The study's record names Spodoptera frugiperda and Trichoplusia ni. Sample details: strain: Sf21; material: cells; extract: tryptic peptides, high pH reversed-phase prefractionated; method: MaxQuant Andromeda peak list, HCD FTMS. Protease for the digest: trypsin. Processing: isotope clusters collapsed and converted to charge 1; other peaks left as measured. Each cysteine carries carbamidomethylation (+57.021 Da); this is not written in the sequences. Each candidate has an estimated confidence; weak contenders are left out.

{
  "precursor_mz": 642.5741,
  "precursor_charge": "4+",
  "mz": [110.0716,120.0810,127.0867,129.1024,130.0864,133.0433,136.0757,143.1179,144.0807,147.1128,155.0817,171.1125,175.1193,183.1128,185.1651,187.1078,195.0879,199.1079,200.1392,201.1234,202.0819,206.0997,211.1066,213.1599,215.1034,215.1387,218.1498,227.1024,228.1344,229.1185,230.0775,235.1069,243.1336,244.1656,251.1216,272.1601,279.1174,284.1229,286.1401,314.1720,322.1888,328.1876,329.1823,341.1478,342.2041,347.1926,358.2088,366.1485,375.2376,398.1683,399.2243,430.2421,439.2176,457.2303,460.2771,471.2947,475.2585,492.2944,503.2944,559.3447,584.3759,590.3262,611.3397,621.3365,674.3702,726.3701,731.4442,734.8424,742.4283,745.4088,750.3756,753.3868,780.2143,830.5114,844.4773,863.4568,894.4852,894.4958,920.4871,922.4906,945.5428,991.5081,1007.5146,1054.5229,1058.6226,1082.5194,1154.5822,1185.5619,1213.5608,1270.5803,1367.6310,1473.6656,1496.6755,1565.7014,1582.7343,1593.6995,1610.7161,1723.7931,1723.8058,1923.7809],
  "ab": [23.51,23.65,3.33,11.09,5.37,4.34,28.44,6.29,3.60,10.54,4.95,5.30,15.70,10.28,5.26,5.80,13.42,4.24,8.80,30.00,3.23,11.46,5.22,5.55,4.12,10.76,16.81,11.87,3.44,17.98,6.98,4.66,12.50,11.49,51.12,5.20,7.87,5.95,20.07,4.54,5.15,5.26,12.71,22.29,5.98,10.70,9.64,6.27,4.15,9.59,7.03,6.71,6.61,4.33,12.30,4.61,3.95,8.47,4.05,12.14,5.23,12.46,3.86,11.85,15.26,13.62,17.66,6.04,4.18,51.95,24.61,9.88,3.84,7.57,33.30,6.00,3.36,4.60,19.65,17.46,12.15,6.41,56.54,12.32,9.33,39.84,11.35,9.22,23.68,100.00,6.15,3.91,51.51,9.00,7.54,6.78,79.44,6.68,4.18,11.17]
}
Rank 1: HGFIRDPVCMGPENIVADVLEAK
Match probability: 0.99
Modified residues: only the fixed ones
Bonds covered: 18 of 22
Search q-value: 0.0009
Organism: Spodoptera frugiperda
Measured neutral mass: 2566.267 Da
Annotated peaks:
110.0716 immonium H
120.0810 immonium F
127.0867 internal GP-CO
129.1024 y1-H2O
130.0864 y1-NH3
133.0433 immonium C(cam)
143.1179 internal VA-CO
147.1128 y1
155.0817 internal GP
171.1125 internal VA
185.1651 internal IV-CO
187.1078 internal DV-CO
195.0879 b2
199.1079 internal PE-CO
200.1392 y2-H2O
201.1234 y2-NH3
213.1599 internal IV
215.1034 internal DV
215.1387 internal LE-CO
218.1498 y2
227.1024 internal PE
228.1344 internal NI
243.1336 internal LE
284.1229 internal GPE
286.1401 internal VAD
314.1720 internal LEA
328.1876 internal DVL
329.1823 y3-H2O
341.1478 internal PEN
342.2041 internal VLE
347.1926 y3
398.1683 internal GPEN
399.2243 internal IVAD
457.2303 internal DVLE
460.2771 y4
559.3447 y5
611.3397 b5
674.3702 y6
726.3701 b6
745.4088 y7
844.4773 y8
894.4958 a8
922.4906 b8
1054.5229 a9
1082.5194 b9
1185.5619 a10
1213.5608 b10
1270.5803 b11
1367.6310 b12
1496.6755 b13
1582.7343 a14
1593.6995 b14-NH3
1610.7161 b14
1723.8058 b15